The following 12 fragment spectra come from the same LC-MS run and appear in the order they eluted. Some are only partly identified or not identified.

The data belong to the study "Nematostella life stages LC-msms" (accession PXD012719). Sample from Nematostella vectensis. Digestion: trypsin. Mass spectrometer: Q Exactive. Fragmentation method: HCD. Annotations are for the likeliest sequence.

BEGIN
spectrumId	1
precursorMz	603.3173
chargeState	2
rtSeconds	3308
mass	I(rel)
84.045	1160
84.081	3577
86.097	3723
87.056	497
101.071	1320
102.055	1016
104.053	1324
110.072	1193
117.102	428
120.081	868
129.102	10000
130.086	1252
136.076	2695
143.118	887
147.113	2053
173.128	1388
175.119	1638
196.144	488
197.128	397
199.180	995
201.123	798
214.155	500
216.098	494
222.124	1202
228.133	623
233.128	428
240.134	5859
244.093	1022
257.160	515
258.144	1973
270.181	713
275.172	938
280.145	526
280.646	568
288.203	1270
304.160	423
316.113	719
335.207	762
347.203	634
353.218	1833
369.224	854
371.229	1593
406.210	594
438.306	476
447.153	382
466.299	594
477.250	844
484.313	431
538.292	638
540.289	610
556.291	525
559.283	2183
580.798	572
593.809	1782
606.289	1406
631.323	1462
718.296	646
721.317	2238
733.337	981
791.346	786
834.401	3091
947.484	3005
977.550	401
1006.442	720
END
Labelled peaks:
147.113 y1
275.172 y2
406.210 y3
477.250 y4
606.289 y5
721.317 y6
834.401 y7
947.484 y8
538.292 y9++
258.144 b2
371.229 b3
484.313 b4
129.102 y1-H2O
130.086 y1-NH3
257.160 y2-H2O
240.134 b2-H2O
353.218 b3-H2O
466.299 b4-H2O
102.055 a1
593.809 precursor-H2O++
316.113 int(DEA)
447.153 int(DEAM)
84.045 imm(E-H2O)
84.081 imm(K-NH3)
86.097 imm(L/I)
101.071 imm(Q)
104.053 imm(M)
Interpretation: EKLLDEAMQK with an M+1 precursor
Probability: 0.99
Intensity explained: 63% | Bonds covered: 9 of 9

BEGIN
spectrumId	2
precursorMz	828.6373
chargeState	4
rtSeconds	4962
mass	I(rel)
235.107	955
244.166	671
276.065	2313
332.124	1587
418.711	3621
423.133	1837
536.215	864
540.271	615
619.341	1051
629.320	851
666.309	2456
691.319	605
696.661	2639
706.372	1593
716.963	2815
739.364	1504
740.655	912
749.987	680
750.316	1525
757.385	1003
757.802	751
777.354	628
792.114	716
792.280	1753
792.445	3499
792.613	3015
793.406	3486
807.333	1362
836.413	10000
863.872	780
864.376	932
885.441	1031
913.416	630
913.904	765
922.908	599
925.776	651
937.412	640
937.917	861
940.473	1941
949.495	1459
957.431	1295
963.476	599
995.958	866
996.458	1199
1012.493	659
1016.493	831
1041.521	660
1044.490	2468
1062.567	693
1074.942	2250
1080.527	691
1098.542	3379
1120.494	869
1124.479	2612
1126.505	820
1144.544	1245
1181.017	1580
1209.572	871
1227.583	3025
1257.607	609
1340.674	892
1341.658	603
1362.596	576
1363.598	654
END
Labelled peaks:
540.271 y4
739.364 y7
836.413 y8
418.711 y8++
949.495 y9
276.065 b2
423.133 b3
536.215 b4
1120.494 b9
1074.942 b19++
716.963 b19+++
1124.479 b20++
749.987 b20+++
1181.017 b21++
750.316 b20+++ isotope
Interpretation: DC[Carbamidomethyl]FIVYQGHHGDHGAHMADVILPGAAYTEK with an M+2 precursor
Probability: 0.90
Intensity explained: 36% | Bonds covered: 10 of 29

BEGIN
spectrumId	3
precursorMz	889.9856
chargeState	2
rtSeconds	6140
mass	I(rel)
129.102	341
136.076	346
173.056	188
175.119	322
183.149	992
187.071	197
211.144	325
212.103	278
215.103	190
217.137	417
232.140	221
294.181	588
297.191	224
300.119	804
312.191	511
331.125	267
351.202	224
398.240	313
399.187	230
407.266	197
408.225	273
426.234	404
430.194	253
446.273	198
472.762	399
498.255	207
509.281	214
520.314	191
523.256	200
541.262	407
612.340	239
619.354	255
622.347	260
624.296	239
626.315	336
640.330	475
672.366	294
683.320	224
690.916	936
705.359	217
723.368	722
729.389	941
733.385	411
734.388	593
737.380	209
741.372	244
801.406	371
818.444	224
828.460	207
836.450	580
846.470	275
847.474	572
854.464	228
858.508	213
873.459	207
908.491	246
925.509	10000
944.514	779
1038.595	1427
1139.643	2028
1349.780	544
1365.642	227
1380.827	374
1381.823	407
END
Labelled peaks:
175.119 y1
232.140 y2
446.273 y4
672.366 y6
729.389 y7
828.460 y8
925.509 y9
1038.595 y10
1139.643 y11
1349.780 y13
215.103 b2
430.194 b5
640.330 b7
741.372 b8
854.464 b9
908.491 y9-NH3
723.368 b8-H2O
836.450 b9-H2O
612.340 a7
183.149 int(PI-CO)
211.144 int(PI)
212.103 int(GGP)
294.181 int(PIT-H2O)
312.191 int(PIT)
331.125 int(DTGG)
351.202 int(PVGP)
498.255 int(PETLG)
Interpretation: VDTGGPITIPVGPETLGR
Probability: 0.99
Intensity explained: 64% | Bonds covered: 11 of 17

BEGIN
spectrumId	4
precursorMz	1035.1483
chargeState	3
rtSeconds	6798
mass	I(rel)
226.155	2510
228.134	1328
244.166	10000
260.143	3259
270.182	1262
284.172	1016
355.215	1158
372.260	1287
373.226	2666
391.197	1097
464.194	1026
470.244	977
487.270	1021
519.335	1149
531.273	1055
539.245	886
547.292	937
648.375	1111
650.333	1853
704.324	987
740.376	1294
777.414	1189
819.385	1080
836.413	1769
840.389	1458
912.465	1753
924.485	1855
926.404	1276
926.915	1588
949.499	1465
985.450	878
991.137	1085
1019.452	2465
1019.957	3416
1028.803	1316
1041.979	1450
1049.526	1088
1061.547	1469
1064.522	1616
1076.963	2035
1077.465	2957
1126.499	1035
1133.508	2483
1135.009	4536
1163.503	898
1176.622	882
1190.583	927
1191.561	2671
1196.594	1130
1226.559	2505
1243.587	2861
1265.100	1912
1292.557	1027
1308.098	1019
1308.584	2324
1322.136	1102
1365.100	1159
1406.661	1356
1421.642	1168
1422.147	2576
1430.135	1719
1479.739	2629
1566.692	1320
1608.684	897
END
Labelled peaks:
284.172 y2
912.465 y8
1049.526 y9
1196.594 y10
1479.739 y13
740.376 y13++
1041.979 y18++
1135.009 y19++
1191.561 y20++
1265.100 y21++
1126.499 y19-NH3++
704.324 b7-H2O
Interpretation: GSTTN[Deamidated]LFIWNDMNEPSVFHGPEITMHK
Probability: 0.75
Not ruled out: GSTTNLFIWNDMNEPSVFHGPEITMHK with an M+1 precursor (0.15)
The 1 Da shift has two readings: isotope or deamidation.

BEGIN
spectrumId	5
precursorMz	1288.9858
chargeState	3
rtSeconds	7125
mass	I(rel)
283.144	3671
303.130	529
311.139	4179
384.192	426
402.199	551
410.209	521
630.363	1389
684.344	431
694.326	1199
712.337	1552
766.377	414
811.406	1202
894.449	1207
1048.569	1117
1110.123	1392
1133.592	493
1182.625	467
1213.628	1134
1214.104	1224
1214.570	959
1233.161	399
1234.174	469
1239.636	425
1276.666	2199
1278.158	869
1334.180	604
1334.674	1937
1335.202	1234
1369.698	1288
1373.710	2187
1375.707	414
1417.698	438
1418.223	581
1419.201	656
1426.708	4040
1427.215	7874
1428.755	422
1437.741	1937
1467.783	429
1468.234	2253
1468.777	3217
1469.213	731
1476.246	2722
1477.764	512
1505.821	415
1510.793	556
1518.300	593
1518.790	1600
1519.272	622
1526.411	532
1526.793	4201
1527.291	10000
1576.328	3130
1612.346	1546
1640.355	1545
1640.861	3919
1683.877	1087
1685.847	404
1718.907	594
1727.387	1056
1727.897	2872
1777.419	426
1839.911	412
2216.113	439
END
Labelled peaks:
630.363 y6
1048.569 y9
1276.666 y11
1373.710 y12
1510.793 y13
1182.625 y21++
1233.161 y22++
1334.180 y24++
1369.698 y25++
1426.708 y26++
1476.246 y27++
1526.793 y28++
1576.328 y29++
1640.355 y31++
1683.877 y32++
1727.387 y33++
311.139 b2
410.209 b3
712.337 b7
811.406 b8
1839.911 b18
1417.698 y26-H2O++
1418.223 y26-NH3++
1518.300 y28-NH3++
694.326 b7-H2O
894.449 b9-H2O
1477.764 b28-NH3++
283.144 a2
684.344 a7
303.130 int(SSGA)
1334.674 y24++ isotope
1427.215 y26++ isotope
1518.790 y28-NH3++ isotope
1527.291 y28++ isotope
1640.861 y31++ isotope
1727.897 y33++ isotope
Interpretation: YFVSSGAVTVNADSTVQILAEEAHPLDRFDVQAANK with an M+2 precursor
Probability: 0.99
Intensity explained: 75% | Bonds covered: 18 of 35

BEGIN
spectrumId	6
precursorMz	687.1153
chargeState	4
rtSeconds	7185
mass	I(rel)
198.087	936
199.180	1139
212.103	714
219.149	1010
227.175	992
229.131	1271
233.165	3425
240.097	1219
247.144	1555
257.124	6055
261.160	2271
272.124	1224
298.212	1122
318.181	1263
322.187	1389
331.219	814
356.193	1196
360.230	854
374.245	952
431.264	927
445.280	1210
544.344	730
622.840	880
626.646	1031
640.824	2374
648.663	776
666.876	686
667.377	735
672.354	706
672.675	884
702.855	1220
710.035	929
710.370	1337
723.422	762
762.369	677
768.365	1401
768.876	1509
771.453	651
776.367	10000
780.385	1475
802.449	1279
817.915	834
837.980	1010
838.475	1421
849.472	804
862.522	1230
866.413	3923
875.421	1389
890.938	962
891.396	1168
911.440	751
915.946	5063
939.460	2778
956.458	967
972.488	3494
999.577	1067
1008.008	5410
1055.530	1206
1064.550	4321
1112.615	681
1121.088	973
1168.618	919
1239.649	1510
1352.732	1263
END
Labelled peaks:
322.187 y2
776.367 y6
891.396 y7
780.385 y12++
866.413 y14++
915.946 y15++
972.488 y16++
648.663 y16+++
1008.008 y17++
1064.550 y18++
710.035 y18+++
1121.088 y19++
257.124 b3
356.193 b4
240.097 b3-NH3
229.131 a3
199.180 int(IL-CO)
212.103 int(PN)
219.149 int(VF-CO)
227.175 int(IL)
233.165 int(FI-CO)
247.144 int(VF)
261.160 int(FI)
272.124 int(VGD)
298.212 int(ILA)
318.181 int(AVF)
360.230 int(VFI)
374.245 int(FIL)
431.264 int(AVFI)
445.280 int(FILA)
710.370 y18+++ isotope
Interpretation: NAAVFILAIVGDRPTWKDPNNEFR with an M+2 precursor
Probability: 0.99
Intensity explained: 66% | Bonds covered: 12 of 23

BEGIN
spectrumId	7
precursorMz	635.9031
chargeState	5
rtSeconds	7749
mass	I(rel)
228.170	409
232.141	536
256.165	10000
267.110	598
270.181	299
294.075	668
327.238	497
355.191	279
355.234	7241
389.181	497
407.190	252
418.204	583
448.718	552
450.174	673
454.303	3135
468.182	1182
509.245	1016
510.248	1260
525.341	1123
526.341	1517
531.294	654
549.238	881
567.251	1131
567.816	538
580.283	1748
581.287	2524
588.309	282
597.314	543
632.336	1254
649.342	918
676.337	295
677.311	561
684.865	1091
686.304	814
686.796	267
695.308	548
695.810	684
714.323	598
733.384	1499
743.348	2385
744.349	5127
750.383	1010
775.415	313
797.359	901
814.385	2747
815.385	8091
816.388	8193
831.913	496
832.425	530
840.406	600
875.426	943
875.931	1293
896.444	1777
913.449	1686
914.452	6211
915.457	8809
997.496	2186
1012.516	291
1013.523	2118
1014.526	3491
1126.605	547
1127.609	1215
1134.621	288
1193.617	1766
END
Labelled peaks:
418.204 y3
531.294 y4
632.336 y5
733.384 y6
896.444 y7
997.496 y8
1193.617 y10
597.314 y10++
267.110 b2
468.182 b4
567.251 b5
714.323 b6
695.308 b12++
588.309 y10-H2O++
450.174 b4-H2O
549.238 b5-H2O
797.359 b7-H2O
448.718 b8-H2O++
686.304 b12-H2O++
686.796 b12-NH3++
743.348 b13-NH3++
270.181 int(LVG)
695.810 b12++ isotope
Interpretation: HENSVFTVMENTLVGYC[Carbamidomethyl]PVTYTTLNER with an M+1 precursor
Probability: 0.95
Intensity explained: 20% | Bonds covered: 12 of 26

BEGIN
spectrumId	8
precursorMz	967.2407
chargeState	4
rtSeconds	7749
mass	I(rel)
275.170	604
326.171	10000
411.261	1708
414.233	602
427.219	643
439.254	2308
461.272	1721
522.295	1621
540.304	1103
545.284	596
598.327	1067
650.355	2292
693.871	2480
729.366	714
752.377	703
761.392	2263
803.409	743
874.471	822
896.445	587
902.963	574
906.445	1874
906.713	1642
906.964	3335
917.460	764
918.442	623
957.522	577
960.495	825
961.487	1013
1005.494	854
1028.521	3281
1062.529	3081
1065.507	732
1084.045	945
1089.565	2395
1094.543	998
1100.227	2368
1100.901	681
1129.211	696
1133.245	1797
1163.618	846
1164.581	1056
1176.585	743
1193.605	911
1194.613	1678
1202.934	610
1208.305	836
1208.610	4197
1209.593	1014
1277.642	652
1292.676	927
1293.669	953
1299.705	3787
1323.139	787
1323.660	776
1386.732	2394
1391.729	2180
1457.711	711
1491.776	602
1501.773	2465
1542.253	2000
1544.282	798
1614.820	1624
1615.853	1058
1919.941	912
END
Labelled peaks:
275.170 y2
461.272 y4
598.327 y5
761.392 y6
874.471 y7
1089.565 y9
545.284 y9++
1299.705 y11
650.355 y11++
1386.732 y12
693.871 y12++
1501.773 y13
1614.820 y14
1919.941 y17
960.495 y17++
1323.139 y23++
1062.529 y28+++
1100.227 y29+++
1133.245 y30+++
1208.610 y32+++
1164.581 b31+++
957.522 y8-H2O
1323.660 b24-NH3++
1544.282 b28-NH3++
326.171 int(PEV)
411.261 int(VITP)
427.219 int(ITPD)
439.254 int(PEVI)
540.304 int(PEVIT)
Interpretation: LQPEVITPDNLHQN[Deamidated]VFVSSMLDSPINTLYHSVQK with an M+1 precursor
Probability: 0.35
Not ruled out: LQ[Deamidated]PEVITPDNLHQNVFVSSMLDSPINTLYHSVQK with an M+1 precursor (0.20); LQPEVITPDN[Deamidated]LHQNVFVSSMLDSPINTLYHSVQK with an M+1 precursor (0.15); LQPEVITPDNLHQNVFVSSMLDSPINTLYHSVQK with an M+2 precursor (0.10)
The 1 Da shift has two readings: isotope or deamidation.

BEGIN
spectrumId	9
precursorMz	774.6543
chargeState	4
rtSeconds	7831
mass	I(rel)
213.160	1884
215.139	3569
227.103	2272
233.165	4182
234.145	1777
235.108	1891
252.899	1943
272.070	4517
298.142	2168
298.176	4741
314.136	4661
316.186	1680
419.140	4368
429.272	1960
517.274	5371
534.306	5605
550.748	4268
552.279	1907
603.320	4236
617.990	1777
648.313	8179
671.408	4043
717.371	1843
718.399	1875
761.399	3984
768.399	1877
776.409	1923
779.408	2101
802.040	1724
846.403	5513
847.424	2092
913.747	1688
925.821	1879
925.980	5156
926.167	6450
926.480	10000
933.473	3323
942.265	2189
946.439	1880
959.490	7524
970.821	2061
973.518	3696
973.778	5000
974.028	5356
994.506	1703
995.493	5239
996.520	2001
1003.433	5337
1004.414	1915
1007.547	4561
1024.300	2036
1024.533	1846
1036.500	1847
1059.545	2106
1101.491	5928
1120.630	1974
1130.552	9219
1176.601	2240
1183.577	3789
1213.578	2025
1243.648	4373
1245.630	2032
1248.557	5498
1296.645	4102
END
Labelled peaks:
234.145 y2
1036.500 y9
1183.577 y10
1296.645 y11
925.980 y16++
1130.552 b11
1243.648 b12
316.186 y3-NH3
973.518 y17-H2O++
974.028 y17-NH3++
926.480 y16++ isotope
Interpretation: LALFANRDDGGIPTDIKLFDLMSEQVSK with an M+2 precursor
Probability: 0.60

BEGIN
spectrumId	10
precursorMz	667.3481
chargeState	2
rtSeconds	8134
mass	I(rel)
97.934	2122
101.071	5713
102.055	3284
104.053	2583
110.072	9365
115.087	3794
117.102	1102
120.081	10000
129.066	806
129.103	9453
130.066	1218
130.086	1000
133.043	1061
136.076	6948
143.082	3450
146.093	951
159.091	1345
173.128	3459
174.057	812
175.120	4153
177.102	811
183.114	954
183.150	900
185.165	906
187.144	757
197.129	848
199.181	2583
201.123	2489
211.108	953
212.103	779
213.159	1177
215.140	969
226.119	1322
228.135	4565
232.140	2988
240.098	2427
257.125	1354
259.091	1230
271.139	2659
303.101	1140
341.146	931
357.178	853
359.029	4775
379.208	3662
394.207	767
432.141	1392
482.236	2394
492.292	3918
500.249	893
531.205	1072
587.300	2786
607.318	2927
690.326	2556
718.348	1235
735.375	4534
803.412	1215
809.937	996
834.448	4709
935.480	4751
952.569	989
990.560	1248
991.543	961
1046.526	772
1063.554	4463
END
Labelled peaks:
175.120 y1
232.140 y2
379.208 y3
492.292 y4
607.318 y5
735.375 y6
834.448 y7
935.480 y8
1063.554 y9
143.082 b1
271.139 b2
500.249 b4
718.348 y6-NH3
1046.526 y9-NH3
587.300 y10-H2O++
482.236 b4-H2O
115.087 a1
173.128 int(TV-CO)
183.114 int(TV-H2O)
201.123 int(TV)
228.135 int(VQ)
257.125 int(QQ)
357.178 int(QDI)
101.071 imm(Q)
120.081 imm(F)
Interpretation: [Carbamyl]-VQQTVQDIFGR
Probability: 0.90
Intensity explained: 52% | Bonds covered: 10 of 10

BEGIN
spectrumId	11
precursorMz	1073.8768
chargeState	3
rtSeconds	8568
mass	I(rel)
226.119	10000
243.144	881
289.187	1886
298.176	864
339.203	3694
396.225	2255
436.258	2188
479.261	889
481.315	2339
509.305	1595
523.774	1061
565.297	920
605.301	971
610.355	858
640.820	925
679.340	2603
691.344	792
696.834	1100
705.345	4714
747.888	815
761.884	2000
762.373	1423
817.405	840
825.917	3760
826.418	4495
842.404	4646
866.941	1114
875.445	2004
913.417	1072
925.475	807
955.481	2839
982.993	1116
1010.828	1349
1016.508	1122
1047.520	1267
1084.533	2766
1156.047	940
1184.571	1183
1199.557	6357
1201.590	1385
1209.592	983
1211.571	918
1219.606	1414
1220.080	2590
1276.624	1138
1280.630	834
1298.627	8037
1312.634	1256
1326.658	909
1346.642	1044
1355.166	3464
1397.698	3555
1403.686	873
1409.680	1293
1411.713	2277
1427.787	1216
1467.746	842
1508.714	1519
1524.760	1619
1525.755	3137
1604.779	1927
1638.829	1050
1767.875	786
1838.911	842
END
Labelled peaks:
289.187 y3
436.258 y4
565.297 y5
679.340 y6
842.404 y7
955.481 y8
1084.533 y9
1199.557 y10
1298.627 y11
1397.698 y12
1525.755 y13
1638.829 y14
1767.875 y15
1838.911 y16
1156.047 y20++
1220.080 y22++
1276.624 y23++
1524.760 y28++
396.225 b4
509.305 b5
1280.630 y11-H2O
640.820 y11-H2O++
1508.714 y13-NH3
875.445 y15-H2O++
1211.571 y22-NH3++
1346.642 y25-H2O++
1403.686 y26-NH3++
481.315 a5
226.119 int(PQ)
339.203 int(LPQ)
610.355 int(PQLGTL)
Interpretation: GLPQLGTLGAGN[Deamidated]HYAEIQVVDEIYNEFAAK with an M+1 precursor
Probability: 0.70
Not ruled out: GLPQLGTLGAGNHYAEIQVVDEIYNEFAAK with an M+2 precursor (0.15)
The 1 Da shift has two readings: isotope or deamidation.

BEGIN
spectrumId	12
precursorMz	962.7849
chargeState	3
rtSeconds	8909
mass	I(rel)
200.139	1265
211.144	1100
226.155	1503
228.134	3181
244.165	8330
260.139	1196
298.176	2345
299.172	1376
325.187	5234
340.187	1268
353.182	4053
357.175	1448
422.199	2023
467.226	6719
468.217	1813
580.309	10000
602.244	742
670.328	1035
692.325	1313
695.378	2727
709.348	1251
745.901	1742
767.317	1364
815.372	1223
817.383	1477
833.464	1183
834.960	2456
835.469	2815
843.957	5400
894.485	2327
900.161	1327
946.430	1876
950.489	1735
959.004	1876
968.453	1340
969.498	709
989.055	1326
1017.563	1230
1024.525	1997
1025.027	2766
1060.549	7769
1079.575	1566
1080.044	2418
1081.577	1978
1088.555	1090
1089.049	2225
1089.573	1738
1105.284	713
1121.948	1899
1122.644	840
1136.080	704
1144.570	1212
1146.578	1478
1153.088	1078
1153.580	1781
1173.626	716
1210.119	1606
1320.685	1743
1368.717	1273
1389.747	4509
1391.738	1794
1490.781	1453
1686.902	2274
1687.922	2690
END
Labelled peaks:
244.165 y2
1060.549 y9
1173.626 y10
1320.685 y11
815.372 b8
946.430 b9
226.155 y2-H2O
Interpretation: AC[Carbamidomethyl]GAELNVMPFC[Carbamidomethyl]SQFIPMNVIDFPK with an M+1 precursor
Probability: 0.60
Not ruled out: AC[Carbamidomethyl]GAELNVMPFC[Carbamidomethyl]SQ[Deamidated]FIPMNVIDFPK (0.10)
The 1 Da shift has two readings: isotope or deamidation.